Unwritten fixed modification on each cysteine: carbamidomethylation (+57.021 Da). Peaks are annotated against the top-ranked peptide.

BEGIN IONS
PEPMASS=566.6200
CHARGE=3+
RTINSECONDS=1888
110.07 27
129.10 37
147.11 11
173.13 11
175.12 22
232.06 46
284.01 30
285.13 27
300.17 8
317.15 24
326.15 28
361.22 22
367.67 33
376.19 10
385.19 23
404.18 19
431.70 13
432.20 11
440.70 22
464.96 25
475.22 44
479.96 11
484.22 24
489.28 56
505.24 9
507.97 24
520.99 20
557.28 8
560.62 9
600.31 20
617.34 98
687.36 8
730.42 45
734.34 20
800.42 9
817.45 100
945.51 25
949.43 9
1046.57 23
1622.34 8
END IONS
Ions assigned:
* 175.12 = y1
* 361.22 = y3
* 489.28 = y4
* 617.34 = y5
* 730.42 = y6
* 817.45 = y7
* 945.51 = y8
* 285.13 = b2
* 326.15 = b5++
* 440.70 = b7++
* 484.22 = b8++
* 600.31 = y5-NH3
* 300.17 = y5-H2O++
* 800.42 = y7-NH3
* 404.18 = b3-H2O
* 317.15 = b5-H2O++
* 734.34 = b6-H2O
* 367.67 = b6-H2O++
* 431.70 = b7-H2O++
* 949.43 = b8-H2O
* 475.22 = b8-H2O++
* 560.62 = precursor-NH3+++
* 110.07 = imm H
Possible peptides:
#1 HFHTQTQSLQQSVR at M+1 (90%)
Modifications: none
Theoretical neutral mass: 1695.8441 Da
Cleavages seen: 9 of 13
Protein match: RNA/RNP complex-1-interacting phosphatase (DUSP11, O75319)

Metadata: The sample was sourced from Homo sapiens. Enzyme used for proteolysis: trypsin. Fragmentation method: HCD.